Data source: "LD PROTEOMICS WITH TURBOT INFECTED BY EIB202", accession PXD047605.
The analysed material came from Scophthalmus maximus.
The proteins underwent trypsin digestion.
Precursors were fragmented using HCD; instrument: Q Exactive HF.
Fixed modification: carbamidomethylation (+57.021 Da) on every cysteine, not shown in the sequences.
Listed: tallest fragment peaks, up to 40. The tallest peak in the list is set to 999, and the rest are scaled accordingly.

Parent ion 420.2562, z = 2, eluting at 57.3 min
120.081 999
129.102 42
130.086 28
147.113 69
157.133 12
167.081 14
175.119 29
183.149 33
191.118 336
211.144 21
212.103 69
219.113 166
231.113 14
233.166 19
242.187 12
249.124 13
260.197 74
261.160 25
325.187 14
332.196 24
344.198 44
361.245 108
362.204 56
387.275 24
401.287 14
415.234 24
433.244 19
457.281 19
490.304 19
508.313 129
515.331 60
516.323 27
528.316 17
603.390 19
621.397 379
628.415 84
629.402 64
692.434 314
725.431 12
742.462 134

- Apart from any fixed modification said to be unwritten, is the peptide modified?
  No, none.

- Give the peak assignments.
  y1+ (147.113) | y2+ (260.197) | y3+ (361.245) | y4+ (508.313) | y5+ (621.397) | y6+ (692.434) | b2+ (219.113) | b3+ (332.196) | y1-H2O+ (129.102) | y1-NH3+ (130.086) | y2-H2O+ (242.187) | y4-H2O+ (490.304) | y5-H2O+ (603.390) | a2+ (191.118) | int FT-H2O (231.113) | int LF-CO (233.166) | int FT (249.124) | int LF (261.160) | int LFT-H2O (344.198) | int LFT (362.204) | int ALFT (433.244) | Imm-F (120.081)

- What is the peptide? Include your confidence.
  FALFTLK (0.99)

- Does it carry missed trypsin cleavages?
  None present.

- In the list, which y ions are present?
  y1, y2, y3, y4, y5 and y6.